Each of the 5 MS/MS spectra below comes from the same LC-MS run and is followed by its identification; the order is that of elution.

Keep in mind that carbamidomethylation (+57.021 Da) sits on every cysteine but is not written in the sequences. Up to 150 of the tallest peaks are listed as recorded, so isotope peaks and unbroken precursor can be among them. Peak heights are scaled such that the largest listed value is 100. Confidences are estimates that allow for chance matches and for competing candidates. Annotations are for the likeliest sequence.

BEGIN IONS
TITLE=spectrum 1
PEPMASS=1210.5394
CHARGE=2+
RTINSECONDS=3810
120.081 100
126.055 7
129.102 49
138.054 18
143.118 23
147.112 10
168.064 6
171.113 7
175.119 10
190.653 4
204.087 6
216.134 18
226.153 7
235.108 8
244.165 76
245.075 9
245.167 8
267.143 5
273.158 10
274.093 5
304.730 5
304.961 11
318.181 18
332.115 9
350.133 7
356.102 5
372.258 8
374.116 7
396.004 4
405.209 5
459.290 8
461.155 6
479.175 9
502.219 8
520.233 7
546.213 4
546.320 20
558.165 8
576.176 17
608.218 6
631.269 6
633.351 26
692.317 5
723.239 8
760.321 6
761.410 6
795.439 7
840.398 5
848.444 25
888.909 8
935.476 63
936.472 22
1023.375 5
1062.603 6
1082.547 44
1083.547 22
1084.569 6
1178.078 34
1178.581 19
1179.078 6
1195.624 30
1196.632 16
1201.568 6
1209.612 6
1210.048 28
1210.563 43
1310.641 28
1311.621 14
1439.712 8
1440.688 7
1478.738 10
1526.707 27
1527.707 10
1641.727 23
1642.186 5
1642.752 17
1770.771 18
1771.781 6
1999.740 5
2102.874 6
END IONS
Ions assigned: 147.112 y1 +K, 244.165 y2 +P, 372.258 y3 +K, 459.290 y4 +S, 546.320 y5 +S, 633.351 y6 +S, 761.410 y7 +Q, 848.444 y8 +S, 935.476 y9 +S, 1082.547 y10 +F, 1195.624 y11 +L, 1310.641 y12 +D, 1439.712 y13 +E, 1526.707 y14 +S, 1641.727 y15 +D, 1770.771 y16 +E, 171.113 b2 +GL, 318.181 b3 +F, 405.209 b4 +S, 520.233 b5 +D, 129.102 y1-H2O, 226.153 y2-H2O, 502.219 b5-H2O, 631.269 b6-H2O, 760.321 b7-H2O, 143.118 a2, 216.134 internal SK, 235.108 internal FS, 245.075 internal DE, 350.133 internal FSD, 374.116 internal DEE, 479.175 internal FSDE, 120.081 imm F, 245.167 y2 13C, 936.472 y9 13C, 1083.547 y10 13C, 1196.632 y11 13C, 1527.707 y14 13C, 1771.781 y16 13C
Potential peptides:
  GLFSDEEDSEDLFSSQSSSKPK isolated at M+1 (confident, 99%)
Theoretical neutral mass: 2418.0711 Da | Bonds covered: 20 of 21 | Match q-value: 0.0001

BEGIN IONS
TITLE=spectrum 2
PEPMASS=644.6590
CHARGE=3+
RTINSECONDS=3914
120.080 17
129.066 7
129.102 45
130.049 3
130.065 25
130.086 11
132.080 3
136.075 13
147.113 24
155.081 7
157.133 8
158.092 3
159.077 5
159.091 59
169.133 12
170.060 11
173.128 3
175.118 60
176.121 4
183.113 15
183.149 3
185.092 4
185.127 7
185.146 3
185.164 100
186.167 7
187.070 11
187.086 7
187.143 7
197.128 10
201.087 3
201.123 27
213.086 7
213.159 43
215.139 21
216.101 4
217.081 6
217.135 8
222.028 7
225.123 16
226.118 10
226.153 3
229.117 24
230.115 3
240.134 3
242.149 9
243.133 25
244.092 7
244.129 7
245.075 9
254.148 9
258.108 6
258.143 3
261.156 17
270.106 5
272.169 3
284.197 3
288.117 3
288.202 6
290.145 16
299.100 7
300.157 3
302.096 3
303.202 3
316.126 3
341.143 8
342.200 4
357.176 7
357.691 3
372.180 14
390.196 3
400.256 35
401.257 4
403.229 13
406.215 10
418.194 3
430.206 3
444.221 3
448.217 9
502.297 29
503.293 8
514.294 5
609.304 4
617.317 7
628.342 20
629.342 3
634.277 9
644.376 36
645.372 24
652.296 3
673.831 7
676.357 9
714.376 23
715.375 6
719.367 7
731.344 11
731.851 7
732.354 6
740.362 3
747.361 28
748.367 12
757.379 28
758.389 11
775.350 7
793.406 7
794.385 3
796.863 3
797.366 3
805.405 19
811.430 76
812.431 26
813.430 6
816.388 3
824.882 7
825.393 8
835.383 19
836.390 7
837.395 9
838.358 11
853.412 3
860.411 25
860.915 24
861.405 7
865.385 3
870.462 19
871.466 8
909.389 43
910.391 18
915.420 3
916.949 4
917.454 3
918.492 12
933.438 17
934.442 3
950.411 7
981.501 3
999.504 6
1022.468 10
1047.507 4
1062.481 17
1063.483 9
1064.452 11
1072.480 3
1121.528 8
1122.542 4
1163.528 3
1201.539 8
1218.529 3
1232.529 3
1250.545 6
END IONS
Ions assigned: 175.118 y1 +R, 290.145 y2 +D, 403.229 y3 +L, 502.297 y4 +V, 617.317 y5 +D, 714.376 y6 +P, 357.691 y6²⁺, 811.430 y7 +P, 406.215 y7²⁺, 1062.481 y9 +ND(na), 824.882 y15²⁺, 860.411 y16²⁺ +A, 916.949 y17²⁺ +L, 213.159 b2 +VL, 284.197 b3 +A, 158.092 y1-NH3, 300.157 y5-H2O²⁺, 185.164 a2, 242.149 internal LAG, 258.108 internal AGE, 270.106 internal GET-H2O, 288.117 internal GET, 176.121 y1 13C, 186.167 a2 13C, 715.375 y6 13C, 812.431 y7 13C, 813.430 y7 13C2, 860.915 y16²⁺ 13C, 917.454 y17²⁺ 13C, 1063.483 y9 13C
Potential peptides:
  VLAGETLSVNDPPDVLDR plus a sodium ion in place of a proton (+21.982 Da), site not determined (probable, 90%)

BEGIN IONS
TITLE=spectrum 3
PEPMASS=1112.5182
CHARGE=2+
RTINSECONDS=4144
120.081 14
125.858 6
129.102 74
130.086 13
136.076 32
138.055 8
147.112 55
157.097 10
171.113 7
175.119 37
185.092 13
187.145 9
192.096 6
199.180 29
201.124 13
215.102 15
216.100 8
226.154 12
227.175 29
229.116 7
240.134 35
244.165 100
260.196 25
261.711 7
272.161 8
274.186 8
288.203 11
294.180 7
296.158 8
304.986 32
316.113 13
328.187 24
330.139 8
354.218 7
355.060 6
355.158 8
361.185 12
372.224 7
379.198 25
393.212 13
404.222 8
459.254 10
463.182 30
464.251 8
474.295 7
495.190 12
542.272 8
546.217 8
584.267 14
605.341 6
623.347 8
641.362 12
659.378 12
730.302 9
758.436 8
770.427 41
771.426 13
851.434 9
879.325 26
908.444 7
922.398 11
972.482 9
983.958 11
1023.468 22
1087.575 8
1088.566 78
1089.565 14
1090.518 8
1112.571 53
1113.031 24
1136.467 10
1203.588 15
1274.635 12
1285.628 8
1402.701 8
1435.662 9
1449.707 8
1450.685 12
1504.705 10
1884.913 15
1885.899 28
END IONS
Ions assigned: 147.112 y1 +K, 260.196 y2 +L, 474.295 y4 +N(deam)V, 605.341 y5 +M, 1088.566 y10, 1203.588 y11 +D, 1274.635 y12 +A, 1504.705 y14 +TE, 983.958 y18²⁺, 1136.467 b10, 129.102 y1-H2O, 130.086 y1-NH3, 240.134 b2-H2O, 316.113 internal EAD, 328.187 internal N(deam)VL, 463.182 internal PSYD, 136.076 imm Y, 1089.565 y10 13C
Potential peptides:
  EKPSYDTEADPSEGLMN(deam)VLK (probable, 85%)
Theoretical neutral mass: 2223.0253 Da | Bonds covered: 9 of 19 | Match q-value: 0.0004

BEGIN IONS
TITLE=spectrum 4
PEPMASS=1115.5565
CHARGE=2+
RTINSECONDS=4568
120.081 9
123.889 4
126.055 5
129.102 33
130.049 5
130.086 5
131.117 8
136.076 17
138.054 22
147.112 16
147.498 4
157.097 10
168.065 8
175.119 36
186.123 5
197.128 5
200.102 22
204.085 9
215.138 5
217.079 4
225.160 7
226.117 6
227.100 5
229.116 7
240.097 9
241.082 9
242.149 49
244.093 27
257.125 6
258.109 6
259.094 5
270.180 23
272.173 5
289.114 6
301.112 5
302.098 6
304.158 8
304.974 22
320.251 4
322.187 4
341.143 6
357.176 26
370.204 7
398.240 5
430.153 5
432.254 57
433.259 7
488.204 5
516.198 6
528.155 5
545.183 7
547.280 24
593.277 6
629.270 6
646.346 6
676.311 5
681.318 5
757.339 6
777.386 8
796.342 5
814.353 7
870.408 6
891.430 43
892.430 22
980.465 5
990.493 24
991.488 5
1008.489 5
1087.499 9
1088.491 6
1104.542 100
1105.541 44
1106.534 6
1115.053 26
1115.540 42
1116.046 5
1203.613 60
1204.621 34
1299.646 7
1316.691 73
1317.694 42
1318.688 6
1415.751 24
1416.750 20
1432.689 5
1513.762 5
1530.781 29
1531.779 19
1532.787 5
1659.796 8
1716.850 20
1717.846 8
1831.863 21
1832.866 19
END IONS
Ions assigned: 175.119 y1 +R, 304.158 y2 +E, 432.254 y3 +K, 547.280 y4 +D, 646.346 y5 +V, 777.386 y6 +M, 891.430 y7 +N, 990.493 y8 +V, 1104.542 y9 +N, 1203.613 y10 +V, 1316.691 y11 +L, 1415.751 y12 +V, 1530.781 y13 +D, 1659.796 y14 +E, 1716.850 y15 +G, 1831.863 y16 +D, 980.465 y17²⁺ +Q, 157.097 b2 +GV, 270.180 b3 +L, 398.240 b4 +Q, 814.353 b8, 1087.499 y9-NH3, 1299.646 y11-NH3, 1513.762 y13-NH3, 681.318 b7-H2O, 796.342 b8-H2O, 1008.489 b10-H2O, 129.102 a2, 1115.053 precursor²⁺, 242.149 internal LQ, 244.093 internal QD, 301.112 internal QDG, 302.098 internal DGE, 357.176 internal LQD, 430.153 internal QDGE, 433.259 y3 13C, 892.430 y7 13C, 991.488 y8 13C, 1105.541 y9 13C, 1204.621 y10 13C, 1317.694 y11 13C, 1318.688 y11 13C2, 1416.750 y12 13C, 1531.779 y13 13C, 1532.787 y13 13C2, 1717.846 y15 13C, 1832.866 y16 13C
Potential peptides:
  GVLQDGEDVLVNVNMVDKER isolated at M+1 (confident, 99%)
Theoretical neutral mass: 2228.1107 Da | Bonds covered: 18 of 19 | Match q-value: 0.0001

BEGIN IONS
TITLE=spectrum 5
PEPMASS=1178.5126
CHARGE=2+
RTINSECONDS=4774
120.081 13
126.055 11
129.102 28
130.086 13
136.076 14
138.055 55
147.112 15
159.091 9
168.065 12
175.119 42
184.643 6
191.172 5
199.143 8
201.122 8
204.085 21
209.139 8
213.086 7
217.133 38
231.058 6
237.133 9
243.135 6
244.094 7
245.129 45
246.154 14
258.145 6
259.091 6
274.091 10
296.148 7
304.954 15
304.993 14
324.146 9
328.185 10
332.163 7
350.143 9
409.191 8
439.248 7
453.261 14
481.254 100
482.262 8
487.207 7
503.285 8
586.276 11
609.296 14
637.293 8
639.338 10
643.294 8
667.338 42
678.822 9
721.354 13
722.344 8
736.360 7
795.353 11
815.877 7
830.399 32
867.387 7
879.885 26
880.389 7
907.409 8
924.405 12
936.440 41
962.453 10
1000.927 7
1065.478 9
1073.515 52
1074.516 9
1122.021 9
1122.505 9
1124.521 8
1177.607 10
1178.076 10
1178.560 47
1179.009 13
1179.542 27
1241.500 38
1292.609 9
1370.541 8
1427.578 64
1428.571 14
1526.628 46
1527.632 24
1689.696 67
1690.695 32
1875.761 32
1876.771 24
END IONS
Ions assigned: 175.119 y1 +R, 246.154 y2 +A, 609.296 y5 +FSE, 795.353 y7 +GE, 924.405 y8 +E, 1241.500 y11 +GME, 1370.541 y12 +E, 1427.578 y13 +G, 1526.628 y14 +V, 1689.696 y15 +Y, 1875.761 y16 +W, 245.129 b2 +(+26)-AF, 481.254 b4 +VH, 667.338 b5 +W, 830.399 b6 +Y, 643.294 b11-H2O²⁺, 217.133 a2, 453.261 a4, 639.338 a5, 209.139 internal VH-CO, 237.133 internal VH, 244.094 internal GEG, 259.091 internal EE, 296.148 internal HW-CO, 324.146 internal HW, 487.207 internal HWY, 586.276 internal VHWY, 120.081 imm F, 136.076 imm Y, 159.091 imm W, 482.262 b4 13C, 1428.571 y13 13C, 1527.632 y14 13C, 1690.695 y15 13C, 1876.771 y16 13C
Potential peptides:
  (+26)-AFVHWYVGEGMEEGEFSEAR (probable, 85%)
Theoretical neutral mass: 2355.0266 Da | Bonds covered: 12 of 19 | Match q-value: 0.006

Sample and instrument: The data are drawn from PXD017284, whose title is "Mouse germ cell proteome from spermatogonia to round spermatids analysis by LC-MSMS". Species sampled: Mus musculus. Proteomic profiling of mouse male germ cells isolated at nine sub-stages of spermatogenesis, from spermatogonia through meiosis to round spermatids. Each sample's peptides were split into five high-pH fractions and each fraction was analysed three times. Experimental condition: material: male germ cells; fraction: fraction 1. The protease here was trypsin. Setup: Q Exactive HF, HCD.